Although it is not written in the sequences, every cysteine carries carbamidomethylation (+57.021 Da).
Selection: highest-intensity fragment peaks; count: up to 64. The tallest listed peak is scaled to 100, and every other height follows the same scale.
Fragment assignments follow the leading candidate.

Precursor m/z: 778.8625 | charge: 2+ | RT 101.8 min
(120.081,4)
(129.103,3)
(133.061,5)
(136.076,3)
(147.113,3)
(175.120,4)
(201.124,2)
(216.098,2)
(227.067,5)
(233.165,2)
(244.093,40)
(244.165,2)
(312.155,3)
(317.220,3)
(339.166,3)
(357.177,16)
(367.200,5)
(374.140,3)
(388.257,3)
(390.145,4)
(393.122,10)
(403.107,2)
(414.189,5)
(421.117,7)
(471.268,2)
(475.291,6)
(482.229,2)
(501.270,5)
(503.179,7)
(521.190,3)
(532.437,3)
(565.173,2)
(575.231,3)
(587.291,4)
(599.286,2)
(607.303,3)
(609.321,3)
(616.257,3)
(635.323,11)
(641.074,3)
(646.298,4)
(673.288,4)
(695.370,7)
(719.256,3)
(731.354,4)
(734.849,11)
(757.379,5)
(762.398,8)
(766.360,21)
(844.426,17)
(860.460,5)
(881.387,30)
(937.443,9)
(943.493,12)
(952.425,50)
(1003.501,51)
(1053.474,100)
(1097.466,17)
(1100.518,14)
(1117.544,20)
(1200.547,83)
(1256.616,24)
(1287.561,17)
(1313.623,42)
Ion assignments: 147.113 -> y1 +K, 317.220 -> y3 +AV, 388.257 -> y4 +A, 475.291 -> y5 +S, 635.323 -> y6 +C, 766.360 -> y7 +M, 881.387 -> y8 +D, 952.425 -> y9 +A, 1053.474 -> y10 +T, 1200.547 -> y11 +F, 1313.623 -> y12 +L, 244.093 -> b2 +DQ, 357.177 -> b3 +L, 129.103 -> y1-H2O, 227.067 -> b2-NH3, 339.166 -> b3-H2O, 216.098 -> a2, 390.145 -> internal CSAA, 120.081 -> imm. F
Suggested sequence: DQLFTADMCSAAVK
Est. probability: 99%
Modified residues: only the fixed ones
Elemental formula: C65H105N17O23S2
Backbone bonds with an ion: 11 of 13
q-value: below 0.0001
Neutral mass: 1555.710 Da

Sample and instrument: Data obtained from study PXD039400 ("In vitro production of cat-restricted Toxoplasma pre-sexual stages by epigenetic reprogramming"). The study covers Homo sapiens and Toxoplasma gondii RH. Recorded for this sample: strain: RH AP2XII-1 mAID / AP2XI-2 mAID; material: infected human foreskin fibroblast cells; genotype: AP2XII-1 and AP2XI-2 conditional double knockdown (auxin-inducible degron); treatment: indole-3-acetic acid (AP2 depletion); time: 48 h; medium: DMEM with 10% fetal bovine serum. Enzyme: trypsin. For these measurements the instrument was Q Exactive HF.